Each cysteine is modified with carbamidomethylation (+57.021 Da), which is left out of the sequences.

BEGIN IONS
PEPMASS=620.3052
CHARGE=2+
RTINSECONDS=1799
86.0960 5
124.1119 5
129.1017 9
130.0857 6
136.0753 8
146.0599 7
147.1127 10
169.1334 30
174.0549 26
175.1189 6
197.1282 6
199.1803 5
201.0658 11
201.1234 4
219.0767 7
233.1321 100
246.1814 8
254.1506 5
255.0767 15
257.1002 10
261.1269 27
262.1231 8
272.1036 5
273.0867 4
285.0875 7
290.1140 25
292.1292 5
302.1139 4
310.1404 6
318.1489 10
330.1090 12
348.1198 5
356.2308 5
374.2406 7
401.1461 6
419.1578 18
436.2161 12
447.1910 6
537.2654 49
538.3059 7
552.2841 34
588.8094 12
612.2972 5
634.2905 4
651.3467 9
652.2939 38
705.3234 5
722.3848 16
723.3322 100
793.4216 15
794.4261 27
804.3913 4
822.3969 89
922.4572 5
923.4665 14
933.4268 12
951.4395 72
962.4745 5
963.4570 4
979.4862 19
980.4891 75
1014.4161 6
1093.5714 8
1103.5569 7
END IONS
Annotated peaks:
147.1127  y1
246.1814  y2
374.2406  y3
651.3467  y5
722.3848  y6
793.4216  y7
922.4572  y8
979.4862  y9
261.1269  b2
318.1489  b3
447.1910  b4
129.1017  y1-H2O
130.0857  y1-NH3
356.2308  y3-H2O
197.1282  b2-CH4SO
254.1506  b3-CH4SO
233.1321  a2
86.0960  Imm-L/I
136.0753  Imm-Y
Best hit: M(+15.99)LGEAANYQVK, 0.99
Mods: oxidation on M1; Mass error: -0.5 ppm; Matched intensity: 25%; Precursor neutral mass: 1238.596 Da; Order not shown by the fragments: M1-L2, N7-Y8

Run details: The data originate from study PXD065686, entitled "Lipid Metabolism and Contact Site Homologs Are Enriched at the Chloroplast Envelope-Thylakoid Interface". This one is from Lathyrus oleraceus. Recorded for this sample: material: chloroplast membrane fraction; extract: sucrose gradient membrane fraction, in-gel tryptic digest. Proteins were digested with trypsin. Mass spectrometer used: Orbitrap Eclipse.